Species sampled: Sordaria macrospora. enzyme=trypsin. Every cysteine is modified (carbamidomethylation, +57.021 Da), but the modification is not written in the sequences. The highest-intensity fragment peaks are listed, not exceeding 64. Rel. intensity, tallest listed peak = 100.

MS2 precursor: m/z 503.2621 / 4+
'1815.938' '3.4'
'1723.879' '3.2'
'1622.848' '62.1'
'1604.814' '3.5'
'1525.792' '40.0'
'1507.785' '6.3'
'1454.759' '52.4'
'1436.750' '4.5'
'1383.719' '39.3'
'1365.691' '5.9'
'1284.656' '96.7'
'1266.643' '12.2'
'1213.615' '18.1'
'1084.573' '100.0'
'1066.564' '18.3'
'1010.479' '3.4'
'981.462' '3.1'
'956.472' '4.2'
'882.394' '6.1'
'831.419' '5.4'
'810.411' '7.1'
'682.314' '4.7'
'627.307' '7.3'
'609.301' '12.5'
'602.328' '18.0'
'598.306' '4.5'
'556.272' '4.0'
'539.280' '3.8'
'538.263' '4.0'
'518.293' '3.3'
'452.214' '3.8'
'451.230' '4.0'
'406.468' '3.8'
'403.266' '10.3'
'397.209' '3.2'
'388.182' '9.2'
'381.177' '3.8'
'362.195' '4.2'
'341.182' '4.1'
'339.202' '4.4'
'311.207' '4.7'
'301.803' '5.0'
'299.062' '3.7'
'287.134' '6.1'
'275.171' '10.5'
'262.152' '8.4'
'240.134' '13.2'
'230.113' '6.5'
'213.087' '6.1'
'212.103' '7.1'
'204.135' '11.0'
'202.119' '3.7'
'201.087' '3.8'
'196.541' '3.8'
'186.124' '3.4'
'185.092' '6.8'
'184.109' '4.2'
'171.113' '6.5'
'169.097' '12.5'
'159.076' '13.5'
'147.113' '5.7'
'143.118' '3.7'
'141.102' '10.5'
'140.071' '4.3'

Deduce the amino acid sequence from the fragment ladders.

Precursor m/z 503.2621 at 4+ works out to 2009.019 Da neutral mass.

y ladder (C-terminus first), start = water + proton (19.018):
y1 147.113: +128.095 = K
y2 204.135: +57.022 = G
y3 275.171: +71.036 = A
y4 403.266: +128.095 = K
y5 518.293: +115.027 = D
y? 831.419: +313.126 = an unresolved gap
y? 1084.573: +253.154 = a mass that would fit P + R
y? 1213.615: +129.042 = E
y? 1284.656: +71.041 = A
y? 1383.719: +99.063 = V
y? 1454.759: +71.040 = A
y? 1525.792: +71.033 = A
y? 1622.848: +97.056 = P
Remainder from the last y ion to MH+: 387.18 = an unresolved gap

The b-ion series, read from the N-terminus, with a start of 1.007 (one proton):
b2 159.076: +158.069 = a mass that would fit A + S, or G + T
b3 287.134: +128.058 = Q
b4 388.182: +101.048 = T
b6 556.272: +168.090 = a mass that would fit A + P
b7 627.307: +71.035 = A

These singly charged ions give only part of the sequence: [158.069 Da]QTPAAVAE[253.154 Da][313.126 Da]DKAGK.

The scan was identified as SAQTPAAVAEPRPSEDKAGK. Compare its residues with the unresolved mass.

SA weighs 158.069, for the gap of 158.069.
PR weighs 253.154, for the gap of 253.154.
PSE weighs 313.127, for the gap of 313.126.
Its calculated mass is 2009.018 Da, and the precursor gives 2009.019.

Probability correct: 99%
Fragment assignments:
147.113  y1
204.135  y2
275.171  y3
403.266  y4
518.293  y5
831.419  y8
1084.573  y10
362.195  y10(3+)
1213.615  y11
1284.656  y12
1383.719  y13
1454.759  y14
1525.792  y15
1622.848  y16
159.076  b2
287.134  b3
388.182  b4
556.272  b6
627.307  b7
186.124  y2-H2O
1066.564  y10-H2O
598.306  y11-H2O(2+)
1266.643  y12-H2O
1436.750  y14-H2O
1507.785  y15-H2O
538.263  b6-H2O
609.301  b7-H2O
141.102  internal PA-CO
143.118  internal AV-CO
169.097  internal PA
171.113  internal AV
185.092  internal PS
201.087  internal AE
202.119  internal QT-CO
212.103  internal QT-H2O
230.113  internal QT
240.134  internal PAA
339.202  internal PAAV
341.182  internal TPAA
397.209  internal VAEP
539.280  internal PAAVAE
682.314  internal PRPSED